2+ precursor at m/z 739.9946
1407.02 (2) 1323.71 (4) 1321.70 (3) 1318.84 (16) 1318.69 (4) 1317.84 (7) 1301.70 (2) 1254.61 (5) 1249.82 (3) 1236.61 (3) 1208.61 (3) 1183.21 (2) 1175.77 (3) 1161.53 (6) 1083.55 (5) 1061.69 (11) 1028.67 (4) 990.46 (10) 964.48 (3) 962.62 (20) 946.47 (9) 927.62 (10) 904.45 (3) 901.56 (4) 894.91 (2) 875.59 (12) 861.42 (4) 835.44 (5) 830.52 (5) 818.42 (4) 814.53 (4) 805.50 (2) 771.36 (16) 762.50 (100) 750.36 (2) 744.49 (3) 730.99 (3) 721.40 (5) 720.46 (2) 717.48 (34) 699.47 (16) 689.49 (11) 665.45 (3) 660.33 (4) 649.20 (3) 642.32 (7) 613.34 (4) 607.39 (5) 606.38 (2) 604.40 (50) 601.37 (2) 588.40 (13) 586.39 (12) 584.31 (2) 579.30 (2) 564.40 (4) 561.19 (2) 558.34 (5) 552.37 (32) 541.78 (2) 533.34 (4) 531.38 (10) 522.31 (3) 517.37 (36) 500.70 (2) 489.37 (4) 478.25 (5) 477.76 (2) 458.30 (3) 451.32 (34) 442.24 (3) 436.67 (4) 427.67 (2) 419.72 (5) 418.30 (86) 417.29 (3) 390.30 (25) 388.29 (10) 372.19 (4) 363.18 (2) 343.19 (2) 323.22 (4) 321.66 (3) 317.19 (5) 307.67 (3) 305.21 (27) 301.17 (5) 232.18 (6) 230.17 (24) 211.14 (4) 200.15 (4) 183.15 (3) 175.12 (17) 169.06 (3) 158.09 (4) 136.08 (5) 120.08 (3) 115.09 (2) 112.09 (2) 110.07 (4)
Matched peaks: 451.32: y1, 552.37: y2, 665.45: y3, 762.50: y4, 875.59: y5, 962.62: y6, 1061.69: y7, 418.30: b1, 517.37: b2, 604.40: b3, 717.48: b4, 814.53: b5, 927.62: b6, 1028.67: b7, 744.49: y4-18, 586.39: b3-18, 699.47: b4-18, 390.30: a1, 489.37: a2, 689.49: a4, 730.99: precursor-18^2, 183.15: internal LP-28, 211.14: internal LP, 305.21: intact tag
Match: [TMTpro]-LVSLPITK[TMTpro]
Assignment confidence: 0.99
Molecular formula: C57[13C]14H125N11[15N]4O17
Theoretical neutral mass: 1477.9729 Da
Matched intensity: 60%
Bonds covered: 7 of 7
Precursor neutral mass: 1477.975 Da
Order not fixed by the main ion series: none

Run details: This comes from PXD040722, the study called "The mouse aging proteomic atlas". Sample source (organism): Mus musculus. Recorded for this sample: strain: C57BL/6J; genotype: wild type; mixed in run: ages 6, 15, 24 and 30 months. The digestion used trypsin. Spectra were acquired on Orbitrap Fusion Lumos.